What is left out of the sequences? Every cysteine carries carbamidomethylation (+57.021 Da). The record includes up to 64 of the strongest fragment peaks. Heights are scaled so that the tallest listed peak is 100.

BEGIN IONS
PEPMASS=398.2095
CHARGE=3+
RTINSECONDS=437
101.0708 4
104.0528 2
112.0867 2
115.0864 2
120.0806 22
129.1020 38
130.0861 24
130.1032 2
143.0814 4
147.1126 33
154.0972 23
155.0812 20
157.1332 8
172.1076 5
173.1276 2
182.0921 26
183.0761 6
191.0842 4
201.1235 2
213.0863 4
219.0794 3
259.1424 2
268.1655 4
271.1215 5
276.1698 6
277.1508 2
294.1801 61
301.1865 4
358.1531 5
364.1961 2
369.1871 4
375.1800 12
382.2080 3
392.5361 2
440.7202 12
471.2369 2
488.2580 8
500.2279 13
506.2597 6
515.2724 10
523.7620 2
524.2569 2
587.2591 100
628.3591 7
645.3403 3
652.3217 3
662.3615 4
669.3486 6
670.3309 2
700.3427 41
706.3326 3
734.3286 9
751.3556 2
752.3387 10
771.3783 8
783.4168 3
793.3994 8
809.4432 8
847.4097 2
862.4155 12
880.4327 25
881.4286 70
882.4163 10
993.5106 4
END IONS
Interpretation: QAISMRPDFK [99%]
Modifications: none | Molecular formula: C52H85N15O15S | Calculated monoisotopic mass: 1191.6070 Da | Share of listed intensity explained: 60% | Bond coverage: 7 of 9 | Observed mass: 1191.607 Da
Fragment assignments:
- 147.1126: y1+
- 294.1801: y2+
- 506.2597: y4+
- 662.3615: y5+
- 793.3994: y6+
- 880.4327: y7+
- 440.7202: y7++
- 993.5106: y8+
- 523.7620: b9++
- 129.1020: y1-H2O+
- 130.0861: y1-NH3+
- 276.1698: y2-H2O+
- 277.1508: y2-NH3+
- 645.3403: y5-NH3+
- 862.4155: y7-H2O+
- 182.0921: b2-H2O+
- 183.0761: b2-NH3+
- 382.2080: b4-H2O+
- 669.3486: b6-H2O+
- 670.3309: b6-NH3+
- 881.4286: b8-H2O+
- 882.4163: b8-NH3+
- 101.0708: a1+
- 172.1076: a2+
- 392.5361: p-NH3+++
- 173.1276: internal IS-CO
- 191.0842: internal SM-CO
- 201.1235: internal IS
- 213.0863: internal PD
- 219.0794: internal SM
- 369.1871: internal RPD
- 375.1800: internal SMR
- 500.2279: internal MRPD
- 104.0528: imm M
- 112.0867: imm R-NH3
- 120.0806: imm F

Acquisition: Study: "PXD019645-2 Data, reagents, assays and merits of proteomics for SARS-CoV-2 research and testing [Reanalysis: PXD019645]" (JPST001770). Digestion protease: trypsin. Acquisition was done on Orbitrap Fusion Lumos.